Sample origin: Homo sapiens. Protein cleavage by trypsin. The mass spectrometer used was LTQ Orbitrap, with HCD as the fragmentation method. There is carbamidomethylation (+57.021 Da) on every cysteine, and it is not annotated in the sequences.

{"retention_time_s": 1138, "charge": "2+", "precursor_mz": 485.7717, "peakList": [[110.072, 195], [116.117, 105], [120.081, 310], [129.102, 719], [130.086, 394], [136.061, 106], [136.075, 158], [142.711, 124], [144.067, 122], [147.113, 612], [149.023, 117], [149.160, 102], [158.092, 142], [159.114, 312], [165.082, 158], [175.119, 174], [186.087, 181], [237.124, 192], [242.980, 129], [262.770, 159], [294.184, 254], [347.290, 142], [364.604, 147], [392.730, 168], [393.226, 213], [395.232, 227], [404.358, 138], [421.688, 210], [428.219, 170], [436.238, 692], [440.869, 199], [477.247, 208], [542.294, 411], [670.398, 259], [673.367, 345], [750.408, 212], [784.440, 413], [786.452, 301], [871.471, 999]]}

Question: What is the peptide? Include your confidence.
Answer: VSNKFTFK (confident)

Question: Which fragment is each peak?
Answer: 120.081 imm F, 129.102 y1-H2O, 130.086 y1-NH3, 147.113 y1, 159.114 a2, 294.184 y2, 392.730 y6^2, 395.232 y3, 436.238 y7^2, 477.247 internal SNKF, 542.294 y4, 670.398 y5, 784.440 y6, 871.471 y7

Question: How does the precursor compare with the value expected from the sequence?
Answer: The theoretical value, m/z 485.7715, yields a relative error of +0.5 ppm.

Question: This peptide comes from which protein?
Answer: USP6 N-terminal-like protein (USP6NL, Q92738), residues 599 to 606.